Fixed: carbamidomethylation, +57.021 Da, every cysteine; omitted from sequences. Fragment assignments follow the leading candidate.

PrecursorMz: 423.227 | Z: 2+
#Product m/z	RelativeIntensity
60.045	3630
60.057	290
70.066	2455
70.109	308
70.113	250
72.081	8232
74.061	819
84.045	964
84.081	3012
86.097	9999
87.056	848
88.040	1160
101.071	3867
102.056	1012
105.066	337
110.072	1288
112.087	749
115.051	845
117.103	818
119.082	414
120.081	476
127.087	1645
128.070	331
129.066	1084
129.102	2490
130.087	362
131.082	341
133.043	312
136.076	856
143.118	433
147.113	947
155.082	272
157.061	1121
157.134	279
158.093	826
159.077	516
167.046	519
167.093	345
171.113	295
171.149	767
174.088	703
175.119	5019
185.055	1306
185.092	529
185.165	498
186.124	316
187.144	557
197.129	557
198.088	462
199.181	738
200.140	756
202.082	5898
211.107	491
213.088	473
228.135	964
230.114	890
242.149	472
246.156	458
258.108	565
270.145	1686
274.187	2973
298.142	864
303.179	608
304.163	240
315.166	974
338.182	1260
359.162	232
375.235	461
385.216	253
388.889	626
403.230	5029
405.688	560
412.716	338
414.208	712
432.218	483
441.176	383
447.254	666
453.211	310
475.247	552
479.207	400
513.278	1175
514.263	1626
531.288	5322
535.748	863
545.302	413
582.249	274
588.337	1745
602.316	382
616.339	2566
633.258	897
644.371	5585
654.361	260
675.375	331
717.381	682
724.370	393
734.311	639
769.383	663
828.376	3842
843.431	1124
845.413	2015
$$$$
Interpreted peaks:
- 175.119: y1
- 274.187: y2
- 403.230: y3
- 531.288: y4
- 644.371: y5
- 202.082: b2
- 315.166: b3
- 158.093: y1-NH3
- 385.216: y3-H2O
- 513.278: y4-H2O
- 514.263: y4-NH3
- 185.055: b2-NH3
- 298.142: b3-NH3
- 60.045: a1
- 174.088: a2
- 200.140: internal NL-CO
- 228.135: internal NL
- 230.114: internal QE-CO
- 242.149: internal LQ
- 258.108: internal QE
- 72.081: immonium V
- 84.045: immonium E-H2O
- 86.097: immonium L/I
- 87.056: immonium N
- 101.071: immonium Q
- 102.056: immonium E
- 112.087: immonium R-NH3
Candidate: SNLQEVR
Reliability: firm
Close rivals: none
Modified residues: none
Elemental formula: C34H60N12O13
Bonds covered: 5 of 6
Protein match: Glutamine--fructose-6-phosphate aminotransferase [isomerizing] (glmS, Q9HT25)
Species: Pseudomonas aeruginosa

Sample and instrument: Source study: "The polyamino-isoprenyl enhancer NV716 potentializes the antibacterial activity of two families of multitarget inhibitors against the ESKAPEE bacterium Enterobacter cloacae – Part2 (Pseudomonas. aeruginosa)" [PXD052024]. This sample is of Pseudomonas aeruginosa BWHPSA046 origin. Recorded for this sample: strain: PAO1; material: total cell lysate; extract: streptavidin enrichment of desthiobiotin-clicked proteins. Digest: trypsin. The peptides were measured on Q Exactive Plus. The software merged each recognised isotope cluster into one peak at charge 1.